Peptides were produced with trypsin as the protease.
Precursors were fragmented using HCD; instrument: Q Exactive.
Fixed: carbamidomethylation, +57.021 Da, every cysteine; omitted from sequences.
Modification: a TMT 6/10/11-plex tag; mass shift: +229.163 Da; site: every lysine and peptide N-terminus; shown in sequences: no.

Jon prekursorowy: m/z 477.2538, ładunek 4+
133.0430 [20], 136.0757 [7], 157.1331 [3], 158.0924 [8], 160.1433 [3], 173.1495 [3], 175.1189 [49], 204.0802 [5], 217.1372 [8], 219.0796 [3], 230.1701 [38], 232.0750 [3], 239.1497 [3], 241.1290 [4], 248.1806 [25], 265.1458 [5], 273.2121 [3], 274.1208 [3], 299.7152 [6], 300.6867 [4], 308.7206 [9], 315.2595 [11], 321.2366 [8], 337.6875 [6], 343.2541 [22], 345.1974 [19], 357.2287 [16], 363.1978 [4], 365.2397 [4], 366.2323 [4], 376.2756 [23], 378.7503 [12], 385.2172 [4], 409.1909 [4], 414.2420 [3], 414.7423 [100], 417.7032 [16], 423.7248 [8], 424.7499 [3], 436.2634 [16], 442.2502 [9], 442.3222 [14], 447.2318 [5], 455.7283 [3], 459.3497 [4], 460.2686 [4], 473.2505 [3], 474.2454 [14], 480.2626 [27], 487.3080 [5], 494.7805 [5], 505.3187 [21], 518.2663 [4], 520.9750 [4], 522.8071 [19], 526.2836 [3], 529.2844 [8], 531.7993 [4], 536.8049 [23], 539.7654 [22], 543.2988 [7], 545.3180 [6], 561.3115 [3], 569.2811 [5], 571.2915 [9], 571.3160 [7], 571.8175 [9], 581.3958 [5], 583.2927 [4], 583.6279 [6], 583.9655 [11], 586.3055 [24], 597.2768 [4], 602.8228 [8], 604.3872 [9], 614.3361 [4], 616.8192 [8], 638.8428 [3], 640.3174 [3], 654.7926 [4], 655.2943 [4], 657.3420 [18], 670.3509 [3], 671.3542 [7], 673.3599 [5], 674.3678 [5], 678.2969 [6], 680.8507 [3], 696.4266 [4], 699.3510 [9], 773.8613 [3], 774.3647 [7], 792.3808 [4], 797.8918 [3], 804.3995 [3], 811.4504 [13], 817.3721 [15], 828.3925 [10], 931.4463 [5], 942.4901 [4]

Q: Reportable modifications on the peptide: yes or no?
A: The answer is no.

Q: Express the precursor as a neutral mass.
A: Multiplying (m/z − 1.00728) by 4 gives a neutral mass of 1904.986 Da.

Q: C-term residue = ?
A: It is arginine (R).

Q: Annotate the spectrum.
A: 175.1189 y1 +R | 674.3678 y6 | 337.6875 y6^2+ | 417.7032 y7^2+ +C | 474.2454 y8^2+ +L | 539.7654 y9^2+ +M | 597.2768 y10^2+ +D | 654.7926 y11^2+ +D | 343.2541 b1 +I | 442.3222 b2 +V | 299.7152 b3^2+ +R | 357.2287 b4^2+ +D | 414.7423 b5^2+ +D | 480.2626 b6^2+ +M | 536.8049 b7^2+ +L | 616.8192 b8^2+ +C | 680.8507 b10^2+ +AG | 158.0924 y1-17 | 529.2844 y4-17 | 265.1458 y4-17^2+ | 586.3055 y5-17 | 657.3420 y6-17 | 817.3721 y7-17 | 409.1909 y7-17^2+ | 773.8613 y13-17^2+ | 581.3958 b3-17 | 696.4266 b4-17 | 811.4504 b5-17 | 942.4901 b6-17 | 315.2595 a1 | 204.0802 CA-28 internal | 232.0750 CA internal | 274.1208 LC internal | 133.0430 imm C(cam) | 230.1701 intact tag | 655.2943 y11^2+ isotope

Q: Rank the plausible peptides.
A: IVRDDMLCAGNTRR
ID confidence: secure

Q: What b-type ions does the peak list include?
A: b1, b2, b3, b4, b5, b6, b7, b8 and b10.

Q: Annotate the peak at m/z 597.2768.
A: What appears at m/z 597.2768 is y10^2+, namely the last 10 residues (DMLCAGNTRR), charge 2+.

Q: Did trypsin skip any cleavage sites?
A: The number of missed sites is 2: after R3 and R13.

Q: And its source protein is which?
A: Tryptase beta-2 (TPSB2, P20231), residues 204 to 217; number of other genes with the same peptide: 1.